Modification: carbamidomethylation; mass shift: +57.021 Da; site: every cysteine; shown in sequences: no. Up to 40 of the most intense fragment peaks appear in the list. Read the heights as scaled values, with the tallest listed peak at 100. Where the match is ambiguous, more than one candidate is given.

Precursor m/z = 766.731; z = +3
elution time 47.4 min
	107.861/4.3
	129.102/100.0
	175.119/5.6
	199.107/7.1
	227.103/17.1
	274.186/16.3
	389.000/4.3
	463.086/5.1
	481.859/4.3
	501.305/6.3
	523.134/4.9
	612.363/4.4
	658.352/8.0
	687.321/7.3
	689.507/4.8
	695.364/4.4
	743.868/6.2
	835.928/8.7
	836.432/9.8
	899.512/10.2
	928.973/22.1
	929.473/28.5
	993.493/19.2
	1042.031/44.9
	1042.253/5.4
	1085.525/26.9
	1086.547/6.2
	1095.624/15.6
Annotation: 175.119: y1, 274.186: y2, 658.352: y6, 687.321: y11(2+), 743.868: y12(2+), 835.928: y14(2+), 928.973: y16(2+), 993.493: y17(2+), 1042.031: y18(2+), 1085.525: y19(2+), 199.107: b2-NH3, 227.103: internal-PE, 836.432: y14(2+)+i, 929.473: y16(2+)+i
Sequence: KSPESVALIWERDEPGTEVR (confidence 99%)
Modified residues: none | Chemical formula: C100H160N28O34 | Monoisotopic mass: 2297.1652 Da | Source protein: Acetyl-coenzyme A synthetase 2-like, mitochondrial (ACSS1, Q9NUB1) | Position in protein: 121-140

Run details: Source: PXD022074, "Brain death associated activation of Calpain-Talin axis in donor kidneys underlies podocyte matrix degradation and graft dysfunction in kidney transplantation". The sample was taken from Homo sapiens. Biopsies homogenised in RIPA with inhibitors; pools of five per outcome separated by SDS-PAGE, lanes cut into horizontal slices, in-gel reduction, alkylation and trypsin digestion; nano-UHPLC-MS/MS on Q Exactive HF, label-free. Conditions of this sample: run type: fraction series; material: kidney cortex biopsy, pooled; fraction: gel slice 10. Proteolytic enzyme: trypsin. Data acquired on Q Exactive HF.